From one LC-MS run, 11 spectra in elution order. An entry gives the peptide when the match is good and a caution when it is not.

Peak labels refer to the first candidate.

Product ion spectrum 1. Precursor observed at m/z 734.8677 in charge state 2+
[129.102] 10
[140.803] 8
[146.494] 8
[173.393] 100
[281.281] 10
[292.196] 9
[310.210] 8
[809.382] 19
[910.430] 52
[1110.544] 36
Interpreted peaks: {"y7": 809.382, "y8 +T": 910.430, "y10 +SL": 1110.544, "a2": 129.102}
Sequence: VGTTSLTTEAGEFR - low

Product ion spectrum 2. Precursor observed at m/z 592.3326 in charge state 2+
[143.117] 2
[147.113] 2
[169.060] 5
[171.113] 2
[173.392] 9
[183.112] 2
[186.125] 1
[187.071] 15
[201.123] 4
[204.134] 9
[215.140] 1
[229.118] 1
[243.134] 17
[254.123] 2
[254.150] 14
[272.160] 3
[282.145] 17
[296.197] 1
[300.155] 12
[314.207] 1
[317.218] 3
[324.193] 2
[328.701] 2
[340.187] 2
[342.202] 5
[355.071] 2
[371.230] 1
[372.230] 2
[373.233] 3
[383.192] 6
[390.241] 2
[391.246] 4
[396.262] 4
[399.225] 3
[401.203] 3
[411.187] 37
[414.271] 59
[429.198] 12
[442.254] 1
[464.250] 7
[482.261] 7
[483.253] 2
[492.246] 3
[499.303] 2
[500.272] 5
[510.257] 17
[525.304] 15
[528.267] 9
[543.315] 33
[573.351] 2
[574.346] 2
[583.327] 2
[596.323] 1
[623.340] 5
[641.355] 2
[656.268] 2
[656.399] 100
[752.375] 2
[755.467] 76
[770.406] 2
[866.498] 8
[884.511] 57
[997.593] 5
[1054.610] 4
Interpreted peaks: {"y1 +K": 147.113, "y2 +G": 204.134, "y3 +L": 317.218, "y4 +P": 414.271, "y5 +E": 543.315, "y5^2": 272.160, "y6 +I": 656.399, "y6^2": 328.701, "y7 +V": 755.467, "y8 +E": 884.511, "y9 +L": 997.593, "y9^2": 499.303, "y10 +G": 1054.610, "b2 +EG": 187.071, "b3 +L": 300.155, "b4 +E": 429.198, "b5 +V": 528.267, "b6 +I": 641.355, "y2-H2O": 186.125, "y4-H2O": 396.262, "y5-H2O": 525.304, "y8-H2O": 866.498, "b2-H2O": 169.060, "b3-H2O": 282.145, "b4-H2O": 411.187, "b5-H2O": 510.257, "b6-H2O": 623.340, "b7-H2O": 752.375, "a4": 401.203, "a5": 500.272, "p-H2O^2": 583.327, "internal-GL-CO": 143.117, "internal-GL": 171.113, "internal-EV-CO": 201.123, "internal-LE-CO": 215.140, "internal-EV": 229.118, "internal-LE": 243.134, "internal-LEV-H2O": 324.193, "internal-IEP": 340.187, "internal-LEV": 342.202, "internal-GLEV": 399.225}
Sequence: EGLEVIEPLGK - high

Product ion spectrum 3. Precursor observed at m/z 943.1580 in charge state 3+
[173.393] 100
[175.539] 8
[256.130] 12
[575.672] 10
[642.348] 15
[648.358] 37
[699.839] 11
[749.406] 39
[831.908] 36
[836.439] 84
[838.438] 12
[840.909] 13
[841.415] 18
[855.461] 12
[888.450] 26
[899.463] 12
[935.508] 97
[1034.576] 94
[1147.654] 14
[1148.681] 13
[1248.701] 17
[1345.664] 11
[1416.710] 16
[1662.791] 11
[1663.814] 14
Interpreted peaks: {"y6": 648.358, "y7 +T": 749.406, "y8 +S": 836.439, "y9 +V": 935.508, "y10 +V": 1034.576, "y11 +I": 1147.654, "y12 +T": 1248.701, "b7": 642.348, "b9 +NV": 855.461, "b14": 1345.664, "b15 +A": 1416.710, "b3-H2O": 256.130, "b9-NH3": 838.438, "b17-H2O": 1662.791}
Sequence: ATTPTGINVTSNTSAYTIVVSTPTTTTK - fairly high

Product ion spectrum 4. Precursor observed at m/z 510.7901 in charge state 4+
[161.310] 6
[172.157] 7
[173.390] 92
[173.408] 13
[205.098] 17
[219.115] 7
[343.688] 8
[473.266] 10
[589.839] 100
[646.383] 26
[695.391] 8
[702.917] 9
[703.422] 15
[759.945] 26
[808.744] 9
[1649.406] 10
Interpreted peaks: {"y11^2": 589.839, "y12^2 +L": 646.383, "y13^2 +I": 702.917, "y14^2 +N": 759.945, "b2 +FG": 205.098, "internal-AF": 219.115, "y13^2+i": 703.422}
Sequence: FGAFVNILPGRDGLVHISK - fairly high

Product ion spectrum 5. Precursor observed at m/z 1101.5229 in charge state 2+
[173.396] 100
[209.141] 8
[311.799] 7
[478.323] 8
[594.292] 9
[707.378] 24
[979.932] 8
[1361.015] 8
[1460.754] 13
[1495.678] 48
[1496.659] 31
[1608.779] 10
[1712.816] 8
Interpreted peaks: {"y13": 1495.678, "y14 +I": 1608.779, "b5": 594.292, "b6 +I": 707.378, "a2": 209.141}
Sequence: HVEVEIPEDDMVSAEAYLR - low

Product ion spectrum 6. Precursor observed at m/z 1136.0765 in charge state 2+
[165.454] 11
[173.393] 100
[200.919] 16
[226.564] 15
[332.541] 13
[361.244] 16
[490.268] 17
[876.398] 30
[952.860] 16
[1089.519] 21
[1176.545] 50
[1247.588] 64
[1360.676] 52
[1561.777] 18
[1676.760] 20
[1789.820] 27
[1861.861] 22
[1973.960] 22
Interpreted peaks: {"y4": 490.268, "y7 +EQE": 876.398, "y9 +NV": 1089.519, "y10 +S": 1176.545, "y11 +A": 1247.588, "y12 +L": 1360.676, "y16": 1789.820, "y18 +LA": 1973.960}
Sequence: VVVLANDAELASNVEQESLDR - fairly high

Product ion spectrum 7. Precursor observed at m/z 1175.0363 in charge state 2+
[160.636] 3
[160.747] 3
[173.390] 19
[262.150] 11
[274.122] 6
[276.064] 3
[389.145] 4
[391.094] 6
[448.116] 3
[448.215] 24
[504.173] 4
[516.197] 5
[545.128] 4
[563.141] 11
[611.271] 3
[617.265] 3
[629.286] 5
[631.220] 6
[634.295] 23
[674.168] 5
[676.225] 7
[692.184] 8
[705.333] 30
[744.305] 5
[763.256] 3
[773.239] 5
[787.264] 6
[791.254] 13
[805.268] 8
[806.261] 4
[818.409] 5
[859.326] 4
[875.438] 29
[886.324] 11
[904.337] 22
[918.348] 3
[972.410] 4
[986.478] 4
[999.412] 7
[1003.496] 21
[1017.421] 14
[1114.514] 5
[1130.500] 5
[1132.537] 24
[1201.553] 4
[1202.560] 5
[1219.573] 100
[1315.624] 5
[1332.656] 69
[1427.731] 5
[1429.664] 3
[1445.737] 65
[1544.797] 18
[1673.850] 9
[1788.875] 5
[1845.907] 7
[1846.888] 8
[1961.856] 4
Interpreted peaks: {"y2 +SR": 262.150, "y4 +GE": 448.215, "y5 +W": 634.295, "y6 +A": 705.333, "y7 +L": 818.409, "y8 +G": 875.438, "y9 +Q": 1003.496, "y10 +E": 1132.537, "y11 +S": 1219.573, "y12 +L": 1332.656, "y13 +L": 1445.737, "y14 +V": 1544.797, "y15 +E": 1673.850, "y16 +D": 1788.875, "y17 +G": 1845.907, "b2 +IC(cam)": 274.122, "b3 +D": 389.145, "b4 +D": 504.173, "b6 +GD": 676.225, "b7 +E": 805.268, "b8 +V": 904.337, "b9 +L": 1017.421, "b10 +L": 1130.500, "y5-NH3": 617.265, "y9-NH3": 986.478, "y11-H2O": 1201.553, "y12-NH3": 1315.624, "y13-H2O": 1427.731, "b7-H2O": 787.264, "b8-H2O": 886.324, "b9-H2O": 999.412, "internal-C(cam)D": 276.064, "internal-C(cam)DD": 391.094, "internal-C(cam)DDG": 448.116, "y11-H2O+i": 1202.560}
Sequence: IC(cam)DDGDEVLLSEQGLAWGESR - high

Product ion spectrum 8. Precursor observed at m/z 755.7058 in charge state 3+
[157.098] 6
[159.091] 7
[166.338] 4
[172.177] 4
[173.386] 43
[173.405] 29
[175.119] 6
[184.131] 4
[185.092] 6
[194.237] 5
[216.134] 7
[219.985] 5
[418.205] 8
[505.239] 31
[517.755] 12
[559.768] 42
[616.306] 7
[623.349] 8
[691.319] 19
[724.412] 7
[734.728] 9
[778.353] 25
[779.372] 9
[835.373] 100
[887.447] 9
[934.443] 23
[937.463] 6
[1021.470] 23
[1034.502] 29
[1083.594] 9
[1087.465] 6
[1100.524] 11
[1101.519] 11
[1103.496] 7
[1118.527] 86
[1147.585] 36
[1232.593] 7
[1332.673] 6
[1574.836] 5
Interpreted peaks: {"y1 +R": 175.119, "y4 +AGD": 418.205, "y5 +S": 505.239, "y6 +W": 691.319, "y7 +S": 778.353, "y8 +G": 835.373, "y9 +V": 934.443, "y10 +S": 1021.470, "y11 +P": 1118.527, "y11^2": 559.768, "y12^2 +L": 616.306, "b2 +SK": 216.134, "b5 +LFF": 623.349, "b6 +T": 724.412, "b8 +YM(ox)": 1034.502, "b8^2": 517.755, "b9 +L": 1147.585, "y11-H2O": 1100.524, "b9-CH4SO": 1083.594, "internal-VG": 157.098, "internal-PS": 185.092, "immonium W": 159.091, "y11-H2O+i": 1101.519}
Sequence: SKLFFTYM(ox)LPSVGSWSAGDR - high

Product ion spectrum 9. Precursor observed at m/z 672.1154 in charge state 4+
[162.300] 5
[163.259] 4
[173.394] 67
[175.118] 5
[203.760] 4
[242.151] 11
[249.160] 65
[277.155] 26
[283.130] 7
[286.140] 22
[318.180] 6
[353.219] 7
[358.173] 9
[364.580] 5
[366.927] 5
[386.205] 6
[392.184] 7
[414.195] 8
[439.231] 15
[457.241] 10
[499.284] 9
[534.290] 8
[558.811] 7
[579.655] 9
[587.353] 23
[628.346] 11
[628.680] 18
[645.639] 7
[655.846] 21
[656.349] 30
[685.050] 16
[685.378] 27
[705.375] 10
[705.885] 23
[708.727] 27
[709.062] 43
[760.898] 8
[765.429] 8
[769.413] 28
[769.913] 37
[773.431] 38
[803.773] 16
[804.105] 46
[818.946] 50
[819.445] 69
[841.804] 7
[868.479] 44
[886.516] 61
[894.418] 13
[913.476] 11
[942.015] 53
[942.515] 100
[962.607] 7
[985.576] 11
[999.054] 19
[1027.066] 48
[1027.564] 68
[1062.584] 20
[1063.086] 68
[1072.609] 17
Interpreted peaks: {"y11^2": 558.811, "y13^2 +GH": 655.846, "y14^2 +V": 705.375, "y15^2 +Q": 769.413, "y16^2 +V": 818.946, "y17^2 +V": 868.479, "y18^2 +F": 942.015, "y18^3": 628.346, "y20^2 +GL": 1027.066, "y20^3": 685.050, "y21^2 +A": 1062.584, "y21^3": 708.727, "y23^3 +GL": 765.429, "y24^3 +D": 803.773, "b2 +YL": 277.155, "b3 +D": 392.184, "b18^2": 942.515, "b18^3": 628.680, "y15-NH3^2": 760.898, "a2": 249.160, "internal-GLA": 242.151, "internal-LDG": 286.140, "internal-GLF": 318.180, "y13^2+i": 656.349, "y20^3+i": 685.378, "y21^3+i": 709.062, "y15^2+i": 769.913, "y16^2+i": 819.445, "y20^2+i": 1027.564}
Sequence: YLDGLAGLFVVQVGHGRTELAEAAAK - fairly high

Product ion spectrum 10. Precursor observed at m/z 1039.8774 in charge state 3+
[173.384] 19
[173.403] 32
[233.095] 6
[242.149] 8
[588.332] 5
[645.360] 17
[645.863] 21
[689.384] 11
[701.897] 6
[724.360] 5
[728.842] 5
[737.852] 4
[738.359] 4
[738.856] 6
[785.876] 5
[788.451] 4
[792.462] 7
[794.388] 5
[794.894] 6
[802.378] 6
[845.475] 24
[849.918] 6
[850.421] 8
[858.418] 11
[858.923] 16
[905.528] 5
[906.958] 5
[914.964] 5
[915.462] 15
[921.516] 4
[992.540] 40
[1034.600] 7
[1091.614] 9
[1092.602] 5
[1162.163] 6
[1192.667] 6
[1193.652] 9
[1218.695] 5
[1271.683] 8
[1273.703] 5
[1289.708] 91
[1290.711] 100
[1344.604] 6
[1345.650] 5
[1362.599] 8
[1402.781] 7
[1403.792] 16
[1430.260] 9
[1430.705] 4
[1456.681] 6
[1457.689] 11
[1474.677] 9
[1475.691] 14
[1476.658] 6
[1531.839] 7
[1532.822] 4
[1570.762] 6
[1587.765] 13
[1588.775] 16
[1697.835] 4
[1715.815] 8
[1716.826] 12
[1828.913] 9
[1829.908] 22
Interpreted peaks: {"y5": 588.332, "y6 +T": 689.384, "y7 +V": 788.451, "y8 +G": 845.475, "y9 +F": 992.540, "y10 +V": 1091.614, "y11 +T": 1192.667, "y12 +P": 1289.708, "y12^2": 645.360, "y13 +L": 1402.781, "y13^2": 701.897, "b13": 1474.677, "b13^2": 737.852, "b14 +I": 1587.765, "b14^2": 794.388, "b15 +Q": 1715.815, "b15^2": 858.418, "b16 +L": 1828.913, "b16^2": 914.964, "y12-H2O": 1271.683, "y23-H2O^2": 1290.711, "b13-H2O": 1456.681, "b13-H2O^2": 728.842, "b15-H2O": 1697.835, "b15-NH3^2": 849.918, "a2": 233.095, "internal-IQ": 242.149, "y12^2+i": 645.863, "b13^2+i": 738.359, "b13^2+2i": 738.856, "b14^2+i": 794.894, "b15-NH3^2+i": 850.421, "b15^2+i": 858.923, "b13+i": 1475.691, "b14+i": 1588.775, "b15+i": 1716.826}
Sequence: EMGDSYLSVEHLLIQLPTVFGVTAEQIK - fairly high

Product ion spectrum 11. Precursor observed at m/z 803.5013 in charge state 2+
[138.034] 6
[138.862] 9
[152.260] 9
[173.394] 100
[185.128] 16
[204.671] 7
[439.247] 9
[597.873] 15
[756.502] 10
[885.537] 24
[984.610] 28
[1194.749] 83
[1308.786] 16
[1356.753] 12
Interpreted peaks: {"y6": 756.502, "y7 +E": 885.537, "y8 +V": 984.610, "y10 +PL": 1194.749, "y10^2": 597.873, "y11 +N": 1308.786, "b2 +AL": 185.128}
Sequence: ALLNPLVELIIELR - fairly high

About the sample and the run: The sample under study is from Ferrimicrobium acidiphilum DSM 19497. Recorded for this sample: run type: fraction series; strain: DSM 19497; material: cells; fraction: basic reverse phase fraction 06. Proteins were digested with trypsin. Fragmentation by HCD; spectra measured on Orbitrap Fusion.